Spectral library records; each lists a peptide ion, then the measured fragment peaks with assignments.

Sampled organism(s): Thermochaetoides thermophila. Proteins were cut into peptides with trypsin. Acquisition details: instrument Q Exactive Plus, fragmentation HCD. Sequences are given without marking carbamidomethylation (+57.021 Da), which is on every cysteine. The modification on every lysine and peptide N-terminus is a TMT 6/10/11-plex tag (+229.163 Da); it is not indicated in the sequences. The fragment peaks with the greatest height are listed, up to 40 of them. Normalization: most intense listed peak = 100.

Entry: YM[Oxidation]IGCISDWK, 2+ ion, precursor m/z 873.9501
149.547 3
149.553 5
149.561 4
149.567 3
159.091 3 immonium W
173.468 4
230.169 19 tag ion
248.180 7
365.237 12 a1
373.207 2
376.274 9 y1
393.232 8 b1
476.270 5 b2-CH4SO
535.343 3
540.268 4 b2
562.354 25 y2
574.346 2
589.355 4 b3-CH4SO
671.392 3
677.380 3 y3
764.412 7 y4
802.430 3
806.404 3 b5-CH4SO
813.920 3
832.942 2
833.443 3
841.449 8
841.950 100 prec-CH4SO++
866.437 4
877.498 3 y5
919.490 2 b6-CH4SO
1094.547 10 y7
1121.547 14 b8-CH4SO
1185.543 5 b8
1207.633 4 y8
1290.670 5 y9-CH4SO
1453.724 3
1524.775 3
1525.768 11
1589.761 2
Confidence: 0.99

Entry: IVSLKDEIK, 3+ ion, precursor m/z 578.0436
120.080 4
136.075 8
173.469 16
230.169 28 tag ion
248.179 3
315.258 8 a1
343.252 16 b1
376.274 18 y1
442.323 6 b2
489.358 7 y2
500.351 5 b5++
529.352 3 b3
545.846 3 y5++
557.863 15 b6++
572.042 4 prec-H2O+++
593.326 4
602.891 3
618.401 16 y3
622.385 9 b7++
639.288 6
645.902 8 y7++
650.346 12
657.300 3
678.928 5 b8++
687.929 4
695.437 27 y8++
733.428 6 y4
751.979 16
778.990 5
779.491 7
787.499 21
787.998 73
788.500 100
803.000 3
813.411 7
814.519 7
1133.676 2
1233.746 3
1417.861 10
1421.884 6
Confidence: 0.99